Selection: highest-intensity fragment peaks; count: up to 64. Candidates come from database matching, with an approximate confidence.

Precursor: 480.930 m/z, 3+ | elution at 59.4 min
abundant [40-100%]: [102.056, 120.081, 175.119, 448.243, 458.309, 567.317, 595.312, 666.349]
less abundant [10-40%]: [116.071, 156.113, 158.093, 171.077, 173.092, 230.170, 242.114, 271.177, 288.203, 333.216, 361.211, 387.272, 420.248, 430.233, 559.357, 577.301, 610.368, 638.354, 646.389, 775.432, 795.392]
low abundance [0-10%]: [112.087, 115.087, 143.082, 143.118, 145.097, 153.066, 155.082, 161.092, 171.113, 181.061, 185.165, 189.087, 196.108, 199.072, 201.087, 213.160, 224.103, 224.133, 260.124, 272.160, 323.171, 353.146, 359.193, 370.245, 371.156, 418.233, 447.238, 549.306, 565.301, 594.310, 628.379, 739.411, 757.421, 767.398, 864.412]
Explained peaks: 175.119 y1, 288.203 y2, 387.272 y3, 458.309 y4, 559.357 y5, 646.389 y6, 775.432 y7, 361.211 b1, 448.243 b2, 595.312 b3, 666.349 b4, 795.392 b5, 158.093 y1-17, 271.177 y2-17, 370.245 y3-17, 628.379 y6-18, 757.421 y7-18, 430.233 b2-18, 577.301 b3-18, 864.412 b6-18, 333.216 a1, 420.248 a2, 567.317 a3, 638.354 a4, 767.398 a5, 143.118 internal-AV-28, 145.097 internal-TA-28, 155.082 internal-TA-18, 161.092 internal-ST-28, 171.077 internal-ST-18, 171.113 internal-AV, 173.092 internal-TA, 185.165 internal-VL-28, 189.087 internal-ST, 201.087 internal-AE, 213.160 internal-VL, 242.114 internal-STA-18, 260.124 internal-STA, 272.160 internal-TAV, 359.193 internal-STAV, 102.056 imm(E), 112.087 imm(R-17), 120.081 imm(F), 230.170 whole tag
Proposed peptide: (tmt)-MSFAESTAVLR
Probability: 99%
Theoretical neutral mass: 1439.7645 Da | Explained intensity: 89% | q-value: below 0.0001 | Organism: Mus musculus | Neutral mass: 1439.768 Da | Stretches of unproven order: none

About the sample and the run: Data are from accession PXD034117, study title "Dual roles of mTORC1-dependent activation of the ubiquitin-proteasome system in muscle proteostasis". Source species: Mus musculus. The sample: material: skeletal muscle. Peptides were produced with trypsin as the protease. Data were collected on Q Exactive HF.